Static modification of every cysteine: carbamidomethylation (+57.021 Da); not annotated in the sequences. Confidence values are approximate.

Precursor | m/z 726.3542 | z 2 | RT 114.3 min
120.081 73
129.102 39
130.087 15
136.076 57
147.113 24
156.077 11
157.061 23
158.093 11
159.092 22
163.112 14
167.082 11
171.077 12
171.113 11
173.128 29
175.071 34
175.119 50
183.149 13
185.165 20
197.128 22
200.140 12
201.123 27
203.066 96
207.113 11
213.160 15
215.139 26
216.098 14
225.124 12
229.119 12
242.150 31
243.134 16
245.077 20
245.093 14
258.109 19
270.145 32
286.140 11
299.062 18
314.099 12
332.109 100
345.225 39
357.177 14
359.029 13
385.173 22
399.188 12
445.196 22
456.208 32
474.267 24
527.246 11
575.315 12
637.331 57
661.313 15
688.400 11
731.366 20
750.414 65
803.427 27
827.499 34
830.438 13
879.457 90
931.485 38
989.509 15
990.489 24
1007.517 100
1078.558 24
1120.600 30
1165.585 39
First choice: SDELQELYEGLR
Reliability: confident, 99%
Not ruled out: none close
Theoretical neutral mass: 1450.6940 Da | Precursor error: -0.1 ppm | Bond coverage: 9 of 11 | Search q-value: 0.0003 | Protein match: Pyridoxal kinase (PDXK, O00764) | Species: Homo sapiens | Measured neutral mass: 1450.694 Da
Peak assignments: y1 175.12; y3 345.23; y4 474.27; y5 637.33; y6 750.41; y7 879.46; y8 1007.52; y9 1120.60; b2 203.07; b3 332.11; b4 445.20; y1-NH3 158.09; y8-H2O 989.51; y8-NH3 990.49; b3-H2O 314.10; a2 175.07; int GL 171.11; int EL-CO 215.14; int EL-H2O 225.12; int LQ 242.15; int EL 243.13; int DE 245.08; int QE 258.11; imm Y 136.08

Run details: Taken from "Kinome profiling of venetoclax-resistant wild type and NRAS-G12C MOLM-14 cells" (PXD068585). The sample was prepared from Homo sapiens. Sample conditions: strain: MOLM-14; material: cells; genotype: NRAS G12C; extract: multiplexed kinase inhibitor bead enrichment. The peptides result from digestion with trypsin. Data were collected with HCD fragmentation on Q Exactive HF.